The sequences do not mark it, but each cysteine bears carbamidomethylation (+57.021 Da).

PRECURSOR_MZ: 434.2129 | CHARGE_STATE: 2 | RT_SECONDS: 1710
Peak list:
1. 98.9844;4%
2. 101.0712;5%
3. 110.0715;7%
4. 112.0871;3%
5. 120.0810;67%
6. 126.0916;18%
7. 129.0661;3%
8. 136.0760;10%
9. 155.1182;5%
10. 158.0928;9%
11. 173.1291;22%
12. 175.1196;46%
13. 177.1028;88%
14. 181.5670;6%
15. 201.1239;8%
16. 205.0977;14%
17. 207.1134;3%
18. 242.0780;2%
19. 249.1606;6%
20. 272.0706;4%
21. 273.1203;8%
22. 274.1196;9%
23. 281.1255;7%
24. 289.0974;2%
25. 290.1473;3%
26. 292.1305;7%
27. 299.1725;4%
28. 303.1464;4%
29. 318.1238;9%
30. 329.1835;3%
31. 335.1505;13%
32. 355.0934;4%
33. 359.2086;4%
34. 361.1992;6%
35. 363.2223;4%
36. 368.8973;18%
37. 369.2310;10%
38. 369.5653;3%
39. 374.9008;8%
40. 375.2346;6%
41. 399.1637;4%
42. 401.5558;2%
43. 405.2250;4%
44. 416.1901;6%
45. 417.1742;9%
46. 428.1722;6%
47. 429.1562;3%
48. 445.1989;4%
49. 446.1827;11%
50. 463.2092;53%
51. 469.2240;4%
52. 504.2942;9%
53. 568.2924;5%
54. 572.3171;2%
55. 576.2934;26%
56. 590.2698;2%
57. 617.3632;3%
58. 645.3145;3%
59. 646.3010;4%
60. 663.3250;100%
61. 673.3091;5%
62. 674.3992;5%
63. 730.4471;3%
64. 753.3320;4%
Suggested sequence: GFSIQCR (confidence 0.99)
Theoretical neutral mass: 866.4069 Da | Explained intensity: 69% | Bonds covered: 5 of 6 | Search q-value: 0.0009 | From protein: Pyruvate carboxylase 2 (PYC2, P32327) | Location: 356-362 | Measured neutral mass: 866.411 Da
Marked peaks: 663.3250 (y(5)) | 177.1028 (a(2)) | 120.0810 (imm(F)) | 463.2092 (y(3)) | 175.1196 (y(1)) | 576.2934 (y(4)) | 173.1291 (int(SI-CO)) | 205.0977 (b(2)) | 335.1505 (y(2)) | 446.1827 (y(3)-NH3) | 318.1238 (y(2)-NH3) | 274.1196 (b(3)-H2O) | 158.0928 (y(1)-NH3) | 201.1239 (int(SI)) | 292.1305 (b(3)) | 101.0712 (imm(Q)) | 445.1989 (y(3)-H2O) | 646.3010 (y(5)-NH3) | 645.3145 (y(5)-H2O) | 112.0871 (imm(R-NH3)) | 329.1835 (int(SIQ)) | 289.0974 (int(QC))

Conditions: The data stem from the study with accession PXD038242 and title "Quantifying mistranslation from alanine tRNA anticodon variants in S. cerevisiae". The material is from Saccharomyces cerevisiae. The sample: material: cells; medium: medium lacking leucine and uracil. Protein cleavage by trypsin. Mass spectrometer Orbitrap Eclipse, fragmentation HCD.